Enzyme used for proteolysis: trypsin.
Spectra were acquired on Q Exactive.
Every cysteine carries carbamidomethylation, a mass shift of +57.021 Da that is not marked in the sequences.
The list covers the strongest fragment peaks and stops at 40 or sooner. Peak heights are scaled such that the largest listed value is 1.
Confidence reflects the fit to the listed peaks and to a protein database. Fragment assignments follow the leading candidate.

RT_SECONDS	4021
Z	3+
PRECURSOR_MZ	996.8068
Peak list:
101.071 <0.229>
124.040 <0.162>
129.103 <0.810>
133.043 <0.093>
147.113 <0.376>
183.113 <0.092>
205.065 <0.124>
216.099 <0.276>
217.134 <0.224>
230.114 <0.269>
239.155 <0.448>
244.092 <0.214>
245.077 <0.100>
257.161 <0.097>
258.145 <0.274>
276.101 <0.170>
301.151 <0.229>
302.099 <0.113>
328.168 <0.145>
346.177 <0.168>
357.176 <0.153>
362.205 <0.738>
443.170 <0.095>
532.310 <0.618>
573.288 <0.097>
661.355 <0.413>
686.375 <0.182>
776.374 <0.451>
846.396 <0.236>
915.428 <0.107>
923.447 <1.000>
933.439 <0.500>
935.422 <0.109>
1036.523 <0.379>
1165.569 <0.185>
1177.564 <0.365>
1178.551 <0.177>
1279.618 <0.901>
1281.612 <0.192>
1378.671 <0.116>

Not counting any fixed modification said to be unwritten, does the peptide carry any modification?
Yes, the peptide bears oxidation on M13.

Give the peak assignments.
147.113 = y1, 362.205 = y3, 532.310 = y5, 661.355 = y6, 776.374 = y7, 923.447 = y8, 1036.523 = y9, 1165.569 = y10, 1279.618 = y11, 1378.671 = y12, 573.288 = b5, 686.375 = b6, 846.396 = b7, 933.439 = b8, 1177.564 = b10, 129.103 = y1-18, 257.161 = y2-18, 258.145 = y2-17, 915.428 = b8-18, 205.065 = internal-GM[+15.9949], 216.099 = internal-SQ, 244.092 = internal-NE, 245.077 = internal-DE, 276.101 = internal-M[+15.9949]Q, 302.099 = internal-DEG, 328.168 = internal-PFT-18, 346.177 = internal-PFT, 357.176 = internal-NEL, 101.071 = Q immonium, 133.043 = C(cam) immonium

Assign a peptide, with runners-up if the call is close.
* KLDESLCSPFTGM[+15.9949]QVNELFDEGLSQK [firm, 99%]

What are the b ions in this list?
b5, b6, b7, b8 and b10.